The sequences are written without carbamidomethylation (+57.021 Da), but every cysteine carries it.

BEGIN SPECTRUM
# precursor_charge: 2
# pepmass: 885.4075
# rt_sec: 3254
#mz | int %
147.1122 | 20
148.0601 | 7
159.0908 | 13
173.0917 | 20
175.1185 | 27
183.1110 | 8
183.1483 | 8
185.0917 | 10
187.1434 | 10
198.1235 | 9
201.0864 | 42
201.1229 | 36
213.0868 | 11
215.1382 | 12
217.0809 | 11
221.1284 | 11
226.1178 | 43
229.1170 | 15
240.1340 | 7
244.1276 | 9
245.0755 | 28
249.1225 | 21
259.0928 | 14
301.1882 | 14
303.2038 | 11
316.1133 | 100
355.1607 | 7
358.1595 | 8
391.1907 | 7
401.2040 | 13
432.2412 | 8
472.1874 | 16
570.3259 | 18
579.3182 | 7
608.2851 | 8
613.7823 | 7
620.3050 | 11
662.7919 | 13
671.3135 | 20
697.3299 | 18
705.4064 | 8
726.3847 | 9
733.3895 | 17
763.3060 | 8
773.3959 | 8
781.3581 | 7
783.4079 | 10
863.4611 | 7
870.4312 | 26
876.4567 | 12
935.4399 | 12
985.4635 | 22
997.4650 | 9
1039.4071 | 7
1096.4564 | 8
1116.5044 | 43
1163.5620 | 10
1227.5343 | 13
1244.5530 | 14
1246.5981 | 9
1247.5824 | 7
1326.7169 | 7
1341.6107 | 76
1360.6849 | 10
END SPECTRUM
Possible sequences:
1. AEDIPQMDSGFFEGVK (99%)
Chemical formula: C78H116N18O27S; Precursor neutral mass: 1768.800 Da; Order not shown by the fragments: A1-E2, G14-V15
Identified fragments: 316.1133 [b3]; 1341.6107 [y12]; 226.1178 [int. PQ]; 1116.5044 [y10]; 201.0864 [b2]; 201.1229 [int. DI-CO]; 245.0755 [int. ED]; 870.4312 [y8]; 985.4635 [y9]; 671.3135 [y12++]; 173.0917 [a2]; 147.1122 [y1]; 472.1874 [int. PQMD]; 229.1170 [int. DI]; 1244.5530 [y11]; 662.7919 [y12-NH3++]; 1227.5343 [y11-NH3]; 217.0809 [int. ED-CO]; 303.2038 [y3]; 783.4079 [y7]; 726.3847 [y6]; 198.1235 [int. PQ-CO]; 358.1595 [int. EDI]; 432.2412 [y4]; 613.7823 [y11-H2O++]; 579.3182 [y5]

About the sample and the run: Enzymatic digestion was performed using trypsin. The experiment used Orbitrap Fusion Lumos as its mass spectrometer.